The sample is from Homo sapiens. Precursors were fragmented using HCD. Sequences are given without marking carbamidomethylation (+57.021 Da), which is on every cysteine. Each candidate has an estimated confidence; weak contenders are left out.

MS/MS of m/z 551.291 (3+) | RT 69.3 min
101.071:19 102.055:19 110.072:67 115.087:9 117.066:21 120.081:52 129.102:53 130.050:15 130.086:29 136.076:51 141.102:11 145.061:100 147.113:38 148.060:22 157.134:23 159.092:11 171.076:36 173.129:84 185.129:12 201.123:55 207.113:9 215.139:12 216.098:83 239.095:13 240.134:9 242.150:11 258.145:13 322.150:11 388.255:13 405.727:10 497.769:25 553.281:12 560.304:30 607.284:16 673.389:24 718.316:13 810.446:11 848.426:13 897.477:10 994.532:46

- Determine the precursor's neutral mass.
  The m/z less the proton mass (1.00728), all multiplied by 3, is 1650.851 Da.

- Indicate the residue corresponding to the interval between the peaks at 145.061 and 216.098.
  The gap amounts to 71.037; the matching residue is alanine (A) at residue mass 71.037.

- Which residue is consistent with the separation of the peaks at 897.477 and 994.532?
  The gap comes to 97.055. The residue that fits is proline (P), residue mass 97.053.

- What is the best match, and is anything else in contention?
  1) SGALSLEPSHIGDLQK [99%]

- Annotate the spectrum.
  101.07: imm Q; 102.06: imm E; 110.07: imm H; 117.07: a2; 129.10: y1-18; 130.09: y1-17; 145.06: b2; 147.11: y1; 157.13: internal AL-28; 173.13: internal LS-28; 185.13: internal AL; 201.12: internal LS; 216.10: b3; 242.15: internal LQ; 258.15: y2-17; 322.15: internal PSH; 388.26: y3; 405.73: y7^2; 497.77: y9^2; 553.28: y10-18^2; 560.30: y5; 607.28: internal PSHIGD; 673.39: y6; 810.45: y7; 897.48: y8; 994.53: y9

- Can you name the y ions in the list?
  y1, y3, y5, y6, y7, y8 and y9.

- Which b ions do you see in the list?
  b2 and b3.